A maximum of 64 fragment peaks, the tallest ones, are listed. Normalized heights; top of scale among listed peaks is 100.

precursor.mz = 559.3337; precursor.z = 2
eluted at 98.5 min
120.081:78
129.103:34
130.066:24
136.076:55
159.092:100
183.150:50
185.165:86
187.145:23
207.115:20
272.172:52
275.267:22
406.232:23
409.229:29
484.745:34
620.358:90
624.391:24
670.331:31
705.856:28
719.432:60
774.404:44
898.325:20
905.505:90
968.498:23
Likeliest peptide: VLWVTLTGTK
Estimated probability: 90%
PTMs: none; Formula: C53H88N12O14; Monoisotopic mass: 1116.6543 Da; Matched intensity: 46%; Bonds covered: 4 of 9; From protein: Hexokinase-3 (Hk3, Q3TRM8); Residues: 103-112; Organism: Mus musculus; Precursor neutral mass: 1116.653 Da; Order not fixed by the main ion series: V1-L2, T5-L6, T7-K10
Matched peaks: [(129.103, "y1-H2O"), (159.092, "immonium W"), (185.165, "a2"), (406.232, "y4"), (620.358, "y6"), (719.432, "y7"), (905.505, "y8")]

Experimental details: The sample was taken from Mus musculus. Protein digestion was performed with trypsin. The measurements used Orbitrap Exploris 480 as the mass spectrometer and HCD for fragmentation.